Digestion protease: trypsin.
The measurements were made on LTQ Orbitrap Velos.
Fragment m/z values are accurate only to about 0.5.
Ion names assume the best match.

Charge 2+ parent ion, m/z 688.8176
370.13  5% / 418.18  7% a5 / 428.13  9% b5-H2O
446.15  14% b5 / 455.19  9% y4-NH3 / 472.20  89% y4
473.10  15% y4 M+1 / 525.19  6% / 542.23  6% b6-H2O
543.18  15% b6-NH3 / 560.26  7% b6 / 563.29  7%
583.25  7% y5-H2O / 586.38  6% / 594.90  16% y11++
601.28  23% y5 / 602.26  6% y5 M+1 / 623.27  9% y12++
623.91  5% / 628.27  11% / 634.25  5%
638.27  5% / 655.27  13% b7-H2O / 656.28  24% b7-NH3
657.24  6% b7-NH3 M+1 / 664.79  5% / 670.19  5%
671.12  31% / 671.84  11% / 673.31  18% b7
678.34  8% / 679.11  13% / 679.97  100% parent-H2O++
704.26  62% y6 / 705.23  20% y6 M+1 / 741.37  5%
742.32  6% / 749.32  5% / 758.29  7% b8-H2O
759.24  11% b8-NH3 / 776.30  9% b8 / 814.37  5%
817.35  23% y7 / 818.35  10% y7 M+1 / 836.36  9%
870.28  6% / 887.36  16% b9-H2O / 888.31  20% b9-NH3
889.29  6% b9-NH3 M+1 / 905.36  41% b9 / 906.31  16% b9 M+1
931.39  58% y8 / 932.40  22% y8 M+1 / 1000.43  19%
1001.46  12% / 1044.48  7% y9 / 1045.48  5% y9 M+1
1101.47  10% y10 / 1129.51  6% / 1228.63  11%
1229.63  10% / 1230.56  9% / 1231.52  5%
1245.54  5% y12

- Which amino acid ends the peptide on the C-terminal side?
  Lysine (K).

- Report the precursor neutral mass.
  1375.621 Da; that is (m/z − 1.00728) times 2.

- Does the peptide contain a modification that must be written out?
  None to report.

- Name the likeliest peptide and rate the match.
  MGSGLNLCEPNNK [secure]

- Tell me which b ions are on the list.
  b5, b6, b7, b8 and b9.